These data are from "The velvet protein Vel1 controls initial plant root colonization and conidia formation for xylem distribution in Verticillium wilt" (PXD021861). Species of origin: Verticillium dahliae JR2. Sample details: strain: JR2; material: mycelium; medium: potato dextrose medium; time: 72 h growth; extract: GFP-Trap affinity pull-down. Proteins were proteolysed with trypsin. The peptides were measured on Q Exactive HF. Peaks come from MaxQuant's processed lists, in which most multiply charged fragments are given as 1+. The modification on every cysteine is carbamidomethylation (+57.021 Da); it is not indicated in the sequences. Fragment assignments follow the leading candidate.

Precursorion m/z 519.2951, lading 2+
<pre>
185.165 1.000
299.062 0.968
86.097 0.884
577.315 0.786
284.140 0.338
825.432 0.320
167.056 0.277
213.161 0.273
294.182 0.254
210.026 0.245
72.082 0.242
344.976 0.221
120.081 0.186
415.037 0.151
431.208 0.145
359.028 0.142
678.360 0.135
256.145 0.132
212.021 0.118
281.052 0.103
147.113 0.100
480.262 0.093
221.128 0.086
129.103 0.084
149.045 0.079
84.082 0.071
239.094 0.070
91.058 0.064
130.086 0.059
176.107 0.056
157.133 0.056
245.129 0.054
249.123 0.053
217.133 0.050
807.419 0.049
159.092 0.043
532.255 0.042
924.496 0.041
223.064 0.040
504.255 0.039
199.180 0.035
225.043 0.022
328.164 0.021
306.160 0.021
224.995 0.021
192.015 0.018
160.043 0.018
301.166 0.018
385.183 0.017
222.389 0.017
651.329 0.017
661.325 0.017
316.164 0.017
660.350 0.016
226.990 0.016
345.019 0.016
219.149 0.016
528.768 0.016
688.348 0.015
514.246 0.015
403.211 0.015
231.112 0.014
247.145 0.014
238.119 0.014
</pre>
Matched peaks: 147.113 y(1) +K, 294.182 y(2) +F, 480.262 y(3) +W, 577.315 y(4) +P, 678.360 y(5) +T, 825.432 y(6) +F, 924.496 y(7) +V, 213.161 b(2) +LV, 129.103 y(1)-H2O, 130.086 y(1)-NH3, 660.350 y(5)-H2O, 807.419 y(6)-H2O, 185.165 a(2), 219.149 internal-VF-CO, 221.128 internal-FT-CO, 231.112 internal-FT-H2O, 247.145 internal-VF, 249.123 internal-FT, 256.145 internal-PW-CO, 284.140 internal-PW, 431.208 internal-PWF, 532.255 internal-FTPW, 72.082 V immonium, 84.082 K-NH3 immonium, 86.097 L/I immonium, 120.081 F immonium, 159.092 W immonium
Proposed peptides: {"LVFTPWFK": "99%"}
Elemental formula: C55H76N10O10
Precursor mass error: +1.0 ppm
Bond coverage: 7 of 7
Protein's organism: Verticillium dahliae
Order not shown by the fragments: none